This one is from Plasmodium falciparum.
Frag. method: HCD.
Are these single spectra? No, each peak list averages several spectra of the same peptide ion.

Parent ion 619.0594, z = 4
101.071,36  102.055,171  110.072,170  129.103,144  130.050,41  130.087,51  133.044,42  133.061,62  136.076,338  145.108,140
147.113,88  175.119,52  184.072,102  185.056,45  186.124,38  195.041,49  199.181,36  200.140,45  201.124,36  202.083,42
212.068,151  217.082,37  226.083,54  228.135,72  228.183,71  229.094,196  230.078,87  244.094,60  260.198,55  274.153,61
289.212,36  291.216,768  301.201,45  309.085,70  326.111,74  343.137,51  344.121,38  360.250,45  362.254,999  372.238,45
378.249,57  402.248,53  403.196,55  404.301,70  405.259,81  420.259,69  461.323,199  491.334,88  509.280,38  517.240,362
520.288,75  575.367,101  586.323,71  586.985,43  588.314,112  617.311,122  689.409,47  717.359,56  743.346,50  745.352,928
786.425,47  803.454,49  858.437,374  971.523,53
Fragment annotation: 362.254 y2; 745.352 b5; 291.216 y1; 858.437 b6; 517.240 b3; 461.323 y3; 229.094 int NN; 102.055 imm(E); 145.108 tag ion; 575.367 y4; 228.135 int IN; 274.153 b1; 244.094 int EN; 717.359 a5; 403.196 b2; 226.083 int EN-H2O; 971.523 b7; 343.137 int NNN; 743.346 y12-NH3 2+; 803.454 y6; 786.425 y6-NH3; 689.409 y5; 200.140 int IN-CO
Best match: (itraq4)-EENVEIINNNNNENNNVAK(itraq4) (prob. 99%)
Share of listed intensity explained: 62%